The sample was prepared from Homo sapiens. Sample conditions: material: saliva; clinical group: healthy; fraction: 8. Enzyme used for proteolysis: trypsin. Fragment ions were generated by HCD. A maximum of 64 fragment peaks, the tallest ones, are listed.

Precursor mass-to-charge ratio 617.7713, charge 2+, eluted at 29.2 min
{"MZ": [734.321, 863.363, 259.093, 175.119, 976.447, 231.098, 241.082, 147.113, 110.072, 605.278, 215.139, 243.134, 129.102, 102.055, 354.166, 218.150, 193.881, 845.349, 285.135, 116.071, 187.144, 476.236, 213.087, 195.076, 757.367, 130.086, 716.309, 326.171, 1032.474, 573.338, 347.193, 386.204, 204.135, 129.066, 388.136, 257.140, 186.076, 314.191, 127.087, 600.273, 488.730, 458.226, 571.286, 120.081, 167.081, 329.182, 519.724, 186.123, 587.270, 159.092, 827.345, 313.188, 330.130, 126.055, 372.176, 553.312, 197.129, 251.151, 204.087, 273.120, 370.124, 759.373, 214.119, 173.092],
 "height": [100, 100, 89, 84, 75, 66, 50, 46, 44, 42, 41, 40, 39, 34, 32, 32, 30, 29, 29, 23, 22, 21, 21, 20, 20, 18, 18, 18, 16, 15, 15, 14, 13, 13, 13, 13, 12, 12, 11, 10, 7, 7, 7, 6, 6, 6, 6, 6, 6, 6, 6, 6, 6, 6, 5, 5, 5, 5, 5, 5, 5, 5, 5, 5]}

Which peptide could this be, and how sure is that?
EQ[Deamidated]LEEEEEAK
Reliability: 99%
Other possibilities: nothing close

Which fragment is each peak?
* 102.055 = a1
* 129.102 = y1-H2O
* 130.086 = y1-NH3
* 147.113 = y1
* 215.139 = int Q[Deamidated]L-CO
* 218.150 = y2
* 231.098 = a2
* 241.082 = b2-H2O
* 243.134 = int Q[Deamidated]L
* 259.093 = b2
* 329.182 = y3-H2O
* 330.130 = int EEA
* 347.193 = y3
* 354.166 = b3-H2O
* 370.124 = int EEE-H2O
* 372.176 = b3
* 388.136 = int EEE
* 458.226 = y4-H2O
* 476.236 = y4
* 488.730 = y8(2+)
* 587.270 = y5-H2O
* 605.278 = y5
* 716.309 = y6-H2O
* 734.321 = y6
* 845.349 = y7-H2O
* 863.363 = y7
* 976.447 = y8

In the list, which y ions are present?
y1, y2, y3, y4, y5, y6, y7 and y8.

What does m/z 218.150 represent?
The ion y2 accounts for m/z 218.150: the last 2 residues (AK), charge 1+.

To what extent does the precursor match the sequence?
Theoretical m/z = 617.7697, thus error = +2.6 ppm.

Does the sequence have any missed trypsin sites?
No, none.